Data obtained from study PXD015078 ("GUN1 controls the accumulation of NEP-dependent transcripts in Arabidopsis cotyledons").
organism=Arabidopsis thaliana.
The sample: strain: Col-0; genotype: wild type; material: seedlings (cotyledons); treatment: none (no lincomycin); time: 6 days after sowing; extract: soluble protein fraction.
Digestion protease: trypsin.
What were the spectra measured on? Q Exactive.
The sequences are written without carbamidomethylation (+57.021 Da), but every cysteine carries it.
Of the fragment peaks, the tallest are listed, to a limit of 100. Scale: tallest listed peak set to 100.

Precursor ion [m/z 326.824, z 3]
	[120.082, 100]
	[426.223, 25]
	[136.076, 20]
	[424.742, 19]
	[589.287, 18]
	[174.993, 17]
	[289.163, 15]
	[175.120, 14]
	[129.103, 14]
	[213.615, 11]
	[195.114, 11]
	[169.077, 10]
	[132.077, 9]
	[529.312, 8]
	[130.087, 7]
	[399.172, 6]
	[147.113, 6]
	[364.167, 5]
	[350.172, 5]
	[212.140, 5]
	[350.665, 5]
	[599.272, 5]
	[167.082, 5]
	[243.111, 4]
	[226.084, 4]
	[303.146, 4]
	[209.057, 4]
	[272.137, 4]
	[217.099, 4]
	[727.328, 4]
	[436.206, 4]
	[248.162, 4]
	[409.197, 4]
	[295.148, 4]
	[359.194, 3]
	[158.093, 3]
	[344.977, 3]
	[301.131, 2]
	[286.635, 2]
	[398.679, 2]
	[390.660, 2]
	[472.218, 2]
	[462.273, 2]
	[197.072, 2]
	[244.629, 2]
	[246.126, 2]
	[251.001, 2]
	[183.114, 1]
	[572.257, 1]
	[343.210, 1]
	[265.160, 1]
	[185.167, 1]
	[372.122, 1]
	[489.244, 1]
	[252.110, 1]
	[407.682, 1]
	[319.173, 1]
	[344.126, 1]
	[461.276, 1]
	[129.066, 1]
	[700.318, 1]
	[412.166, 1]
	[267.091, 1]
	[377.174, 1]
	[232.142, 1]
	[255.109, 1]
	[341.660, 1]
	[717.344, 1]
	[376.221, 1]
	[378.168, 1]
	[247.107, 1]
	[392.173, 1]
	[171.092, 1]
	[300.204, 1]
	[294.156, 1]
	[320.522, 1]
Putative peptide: FNQYHNR
Match probability: 0.99
Modified residues: none; Calculated monoisotopic mass: 977.4468 Da; Matched intensity: 53%; Bonds covered: 5 of 6; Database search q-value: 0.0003; Order taken from the database: F1-N2
Fragment ions: F immonium (120.082) | Y immonium (136.076) | y1-NH3+ (158.093) | y1+ (175.120) | y3++ (213.615) | int. NQ (243.111) | int. HN (252.110) | y2-NH3+ (272.137) | y4-NH3++ (286.635) | y2+ (289.163) | y4++ (295.148) | int. YH (301.131) | y5-NH3++ (350.665) | y6-NH3++ (407.682) | y3-NH3+ (409.197) | y3+ (426.223) | y4-NH3+ (572.257) | y4+ (589.287) | y5-NH3+ (700.318) | y5+ (717.344)